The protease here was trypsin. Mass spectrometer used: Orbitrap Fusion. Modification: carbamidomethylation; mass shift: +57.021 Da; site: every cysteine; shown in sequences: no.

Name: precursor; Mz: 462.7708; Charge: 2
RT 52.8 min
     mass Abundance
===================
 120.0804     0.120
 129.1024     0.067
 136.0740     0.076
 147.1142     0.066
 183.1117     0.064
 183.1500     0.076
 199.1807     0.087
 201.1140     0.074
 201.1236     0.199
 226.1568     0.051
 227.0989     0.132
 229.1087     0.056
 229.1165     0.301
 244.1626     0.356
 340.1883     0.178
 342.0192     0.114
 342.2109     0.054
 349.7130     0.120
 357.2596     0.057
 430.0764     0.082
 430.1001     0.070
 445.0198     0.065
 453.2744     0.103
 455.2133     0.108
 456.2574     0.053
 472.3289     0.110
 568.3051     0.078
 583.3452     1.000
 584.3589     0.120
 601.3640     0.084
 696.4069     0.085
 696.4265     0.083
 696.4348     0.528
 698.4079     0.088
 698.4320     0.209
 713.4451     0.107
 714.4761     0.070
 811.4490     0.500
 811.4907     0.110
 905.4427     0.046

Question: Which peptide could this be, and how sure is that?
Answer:
1. LDLPEIPK (confident, 98%)

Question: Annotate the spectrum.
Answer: 583.3452 = y5+ | 811.4490 = y7+ | 244.1626 = y2+ | 229.1165 = b2+ | 201.1236 = a2+ | 340.1883 = internal LPE | 455.2133 = internal DLPE | 696.4265 = y6+ | 568.3051 = b5+ | 129.1024 = y1-H2O+ | 147.1142 = y1+

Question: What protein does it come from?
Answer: DNAH8 isoform 1 (CK820_G0007136, A0A2J8NZF7, Pan troglodytes), residues 2598 to 2605; number of other genes with the same peptide: 1.

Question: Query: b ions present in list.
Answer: b2 and b5.

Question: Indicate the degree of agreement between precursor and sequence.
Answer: The deviation from the calculated m/z of 462.7737 is -6.2 ppm.